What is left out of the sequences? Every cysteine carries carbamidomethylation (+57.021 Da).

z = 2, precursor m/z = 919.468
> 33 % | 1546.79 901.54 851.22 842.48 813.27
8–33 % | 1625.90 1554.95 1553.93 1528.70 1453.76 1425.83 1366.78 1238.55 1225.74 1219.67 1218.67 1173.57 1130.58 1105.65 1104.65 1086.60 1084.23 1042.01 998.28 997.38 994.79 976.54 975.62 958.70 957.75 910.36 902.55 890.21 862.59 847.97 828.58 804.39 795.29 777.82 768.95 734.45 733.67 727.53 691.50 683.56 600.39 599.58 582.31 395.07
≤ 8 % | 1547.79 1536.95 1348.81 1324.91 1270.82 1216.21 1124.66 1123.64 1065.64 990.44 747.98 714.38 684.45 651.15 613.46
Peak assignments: y5-18 at 582.31; y5 at 600.39; y12^2+ at 727.53; b7 at 734.45; y13-18^2+ at 768.95; y14^2+ at 813.27; b15^2+ at 842.48; y7 at 862.59; precursor-18^2+ at 910.36; y8 at 975.62; y9-18 at 1086.60; y9 at 1104.65; b10 at 1123.64; y10 at 1219.67; b11 at 1238.55; y11-18 at 1348.81; y11 at 1366.78; y12 at 1453.76; b14 at 1546.79; b14 iso1 at 1547.79; y14 at 1625.90
Assignment: IVATSFDEIFDGK(+8.01)DHK(+8.01)
Confidence in the match: 99%
Modifications: a heavy SILAC label on K13 and a heavy SILAC label on K16
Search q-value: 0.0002
Precursor neutral mass: 1836.921 Da

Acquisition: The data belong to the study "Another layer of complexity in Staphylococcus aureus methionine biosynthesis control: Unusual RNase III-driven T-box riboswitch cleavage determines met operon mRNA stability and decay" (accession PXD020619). The sample derives from Staphylococcus aureus subsp. aureus str. Newman. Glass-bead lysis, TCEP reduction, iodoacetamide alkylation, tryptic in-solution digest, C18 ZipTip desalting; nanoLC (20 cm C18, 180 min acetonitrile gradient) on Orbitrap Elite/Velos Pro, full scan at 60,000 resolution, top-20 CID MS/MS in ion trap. The sample: strain: Newman; material: cells; medium: chemically defined medium without methionine; treatment: methionine addition after methionine deprivation; dose: 10 mM methionine. Protein cleavage by trypsin. Fragment tolerance: 0.5 m/z.